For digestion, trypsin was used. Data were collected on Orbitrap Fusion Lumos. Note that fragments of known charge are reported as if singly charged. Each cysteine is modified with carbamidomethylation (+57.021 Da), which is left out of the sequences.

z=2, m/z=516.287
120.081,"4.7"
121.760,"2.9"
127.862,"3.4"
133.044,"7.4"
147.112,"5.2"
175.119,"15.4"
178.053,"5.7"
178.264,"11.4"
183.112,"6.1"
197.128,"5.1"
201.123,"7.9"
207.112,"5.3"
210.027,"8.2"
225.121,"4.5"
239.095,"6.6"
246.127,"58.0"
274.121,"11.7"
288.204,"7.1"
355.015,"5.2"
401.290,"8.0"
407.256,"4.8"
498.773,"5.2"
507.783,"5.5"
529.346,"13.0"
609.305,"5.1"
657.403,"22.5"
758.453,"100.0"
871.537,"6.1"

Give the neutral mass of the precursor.
1030.559 Da, which is the difference m/z − 1.00728 multiplied by 2.

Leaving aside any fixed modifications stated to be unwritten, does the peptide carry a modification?
None to report.

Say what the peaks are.
175.119 y1 +R, 288.204 y2 +L, 401.290 y3 +L, 529.346 y4 +Q, 657.403 y5 +Q, 758.453 y6 +T, 871.537 y7 +L, 274.121 b2 +CL, 133.044 a1, 246.127 a2

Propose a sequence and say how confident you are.
CLTQQLLR
Est. probability: 0.99

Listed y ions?
y1, y2, y3, y4, y5, y6 and y7.

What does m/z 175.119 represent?
m/z 175.119 is y1: the last residue (R), charge 1+.